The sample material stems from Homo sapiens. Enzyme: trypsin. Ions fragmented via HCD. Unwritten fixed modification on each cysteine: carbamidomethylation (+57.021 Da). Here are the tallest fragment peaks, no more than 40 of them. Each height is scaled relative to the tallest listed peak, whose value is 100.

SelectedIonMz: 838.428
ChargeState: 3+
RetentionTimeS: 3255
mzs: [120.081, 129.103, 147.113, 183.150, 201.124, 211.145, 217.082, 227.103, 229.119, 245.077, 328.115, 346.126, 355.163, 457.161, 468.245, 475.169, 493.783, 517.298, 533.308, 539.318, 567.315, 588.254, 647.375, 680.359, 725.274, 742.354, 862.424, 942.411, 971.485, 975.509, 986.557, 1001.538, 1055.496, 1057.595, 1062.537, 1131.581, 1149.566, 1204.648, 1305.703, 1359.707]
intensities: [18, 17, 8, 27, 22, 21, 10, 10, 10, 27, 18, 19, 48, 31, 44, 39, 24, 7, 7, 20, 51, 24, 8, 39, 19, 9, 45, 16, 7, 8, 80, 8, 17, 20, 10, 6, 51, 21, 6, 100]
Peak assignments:
y1 +K	147.113
y4 +QLE	517.298
y7 +SEE	862.424
y8 +L	975.509
y9 +S	1062.537
y10 +S	1149.566
y12 +PI	1359.707
y12++	680.359
b2 +DE	245.077
b3 +T	346.126
b4 +E	475.169
b5 +I	588.254
b8 +PEQ	942.411
b9 +L	1055.496
y1-H2O	129.103
b3-H2O	328.115
b4-H2O	457.161
a2	217.082
int. IP-CO	183.150
int. IS	201.124
int. IP	211.145
int. PE	227.103
int. PEQ	355.163
int. IPEQ	468.245
int. PEQLV	567.315
Proposed sequence: DETEIPEQLVPISSLSEEQLEK
Confidence in the match: 99%
PTMs: none | Calculated mass: 2512.2432 Da | Backbone bonds with an ion: 13 of 21 | Source protein: tRNA:m(4)X modification enzyme TRM13 homolog (TRMT13, Q9NUP7) | Position in protein: 100-121 | Organism: Homo sapiens | Precursor neutral mass: 2512.262 Da